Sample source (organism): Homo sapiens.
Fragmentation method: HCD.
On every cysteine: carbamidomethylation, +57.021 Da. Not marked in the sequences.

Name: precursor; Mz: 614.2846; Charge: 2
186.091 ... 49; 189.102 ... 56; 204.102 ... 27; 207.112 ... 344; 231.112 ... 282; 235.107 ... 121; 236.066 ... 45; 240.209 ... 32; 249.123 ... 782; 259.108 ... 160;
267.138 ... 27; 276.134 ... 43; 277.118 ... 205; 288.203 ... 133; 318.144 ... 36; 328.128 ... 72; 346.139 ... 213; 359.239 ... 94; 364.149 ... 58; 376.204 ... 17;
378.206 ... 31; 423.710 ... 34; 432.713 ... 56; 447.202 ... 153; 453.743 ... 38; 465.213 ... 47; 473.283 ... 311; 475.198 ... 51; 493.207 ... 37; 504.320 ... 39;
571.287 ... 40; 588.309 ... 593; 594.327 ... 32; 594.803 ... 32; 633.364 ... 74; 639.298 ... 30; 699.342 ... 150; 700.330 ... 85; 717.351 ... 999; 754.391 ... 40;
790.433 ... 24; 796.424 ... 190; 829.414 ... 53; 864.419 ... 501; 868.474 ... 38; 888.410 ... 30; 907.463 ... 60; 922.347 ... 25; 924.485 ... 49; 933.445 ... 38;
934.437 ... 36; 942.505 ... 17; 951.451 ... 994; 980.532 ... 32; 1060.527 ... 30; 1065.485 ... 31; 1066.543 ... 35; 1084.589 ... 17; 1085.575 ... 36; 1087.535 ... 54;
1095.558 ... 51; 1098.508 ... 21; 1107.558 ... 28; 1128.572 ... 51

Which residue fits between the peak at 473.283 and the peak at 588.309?
Difference 115.026, in line with aspartate (D) (residue mass 115.027).

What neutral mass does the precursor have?
The neutral mass is 1226.555 Da, from (m/z − 1.00728) × 2.

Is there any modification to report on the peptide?
Negative.

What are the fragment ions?
288.203,y2
359.239,y3
473.283,y4
588.309,y5
717.351,y6
864.419,y7
432.713,y7++
951.451,y8
277.118,b2
364.149,b3
571.287,y5-NH3
699.342,y6-H2O
700.330,y6-NH3
423.710,y7-H2O++
933.445,y8-H2O
259.108,b2-H2O
346.139,b3-H2O
493.207,b4-H2O
922.347,b8-H2O
249.123,a2
207.112,internal-FS-CO
235.107,internal-FS

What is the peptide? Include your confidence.
EFSFEDNAIR
Conf.: firm

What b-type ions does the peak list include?
b2 and b3.

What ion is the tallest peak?
That peak, m/z 717.351, is y6: the last 6 residues (EDNAIR), charge 1+.